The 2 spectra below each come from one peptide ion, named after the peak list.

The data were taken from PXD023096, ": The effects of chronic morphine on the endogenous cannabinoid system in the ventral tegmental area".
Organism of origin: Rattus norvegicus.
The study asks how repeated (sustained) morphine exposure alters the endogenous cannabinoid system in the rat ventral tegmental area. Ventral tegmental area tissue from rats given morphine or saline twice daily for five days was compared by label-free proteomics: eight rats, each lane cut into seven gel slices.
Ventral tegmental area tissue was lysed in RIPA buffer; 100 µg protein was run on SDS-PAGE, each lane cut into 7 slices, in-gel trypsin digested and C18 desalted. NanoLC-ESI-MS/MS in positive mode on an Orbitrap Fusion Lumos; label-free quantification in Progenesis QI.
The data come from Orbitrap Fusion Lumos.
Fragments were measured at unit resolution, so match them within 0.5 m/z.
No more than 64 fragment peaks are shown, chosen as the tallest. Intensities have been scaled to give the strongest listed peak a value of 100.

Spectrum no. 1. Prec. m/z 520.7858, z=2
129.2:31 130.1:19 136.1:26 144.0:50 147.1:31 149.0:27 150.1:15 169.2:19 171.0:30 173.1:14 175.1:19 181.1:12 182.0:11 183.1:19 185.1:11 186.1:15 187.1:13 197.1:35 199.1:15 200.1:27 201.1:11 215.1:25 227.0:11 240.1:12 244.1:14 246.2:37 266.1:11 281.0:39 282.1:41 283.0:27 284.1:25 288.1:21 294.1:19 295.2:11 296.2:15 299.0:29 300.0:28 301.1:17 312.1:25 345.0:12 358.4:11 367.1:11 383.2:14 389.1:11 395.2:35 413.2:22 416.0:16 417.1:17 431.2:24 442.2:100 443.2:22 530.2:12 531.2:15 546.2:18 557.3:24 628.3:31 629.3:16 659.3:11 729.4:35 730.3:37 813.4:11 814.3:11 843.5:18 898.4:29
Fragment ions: y4 = 442.2, y2 = 246.2, b4-18 = 395.2, y7 = 729.4, y1-18 = 129.2, y6 = 628.3, y1 = 147.1, a2 = 171.0, b3 = 312.1, y5 = 557.3, y4 M+1 = 443.2, b4 = 413.2, b3-18 = 294.1, y6 M+1 = 629.3, b2 = 199.1, b2-18 = 181.1
Possible sequences:
1. [Gln->pyro-Glu]-QSLTADPVVK - 99%

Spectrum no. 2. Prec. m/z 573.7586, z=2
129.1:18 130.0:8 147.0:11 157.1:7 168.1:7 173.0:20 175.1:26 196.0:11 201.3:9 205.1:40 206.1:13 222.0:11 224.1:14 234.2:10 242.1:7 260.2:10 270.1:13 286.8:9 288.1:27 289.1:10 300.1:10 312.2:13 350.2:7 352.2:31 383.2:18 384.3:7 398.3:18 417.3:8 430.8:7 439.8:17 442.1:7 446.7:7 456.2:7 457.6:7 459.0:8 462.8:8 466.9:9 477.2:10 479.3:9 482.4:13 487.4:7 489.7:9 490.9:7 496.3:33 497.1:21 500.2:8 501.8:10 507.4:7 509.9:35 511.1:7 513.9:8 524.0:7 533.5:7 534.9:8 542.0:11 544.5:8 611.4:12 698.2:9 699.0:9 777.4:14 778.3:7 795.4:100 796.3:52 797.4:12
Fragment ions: y7 = 795.4, y7 M+1 = 796.3, b2 = 205.1, y4 = 496.3, b3 = 352.2, y1 = 175.1, y7(2+) = 398.3, y3 = 383.2, y7-18 = 777.4, y2 = 312.2, y5 = 611.4, y4-17 = 479.3, y6 = 698.2, y1-18 = 157.1
Possible sequences:
1. M[Oxidation]GM[Oxidation]PSDLAHR - 99%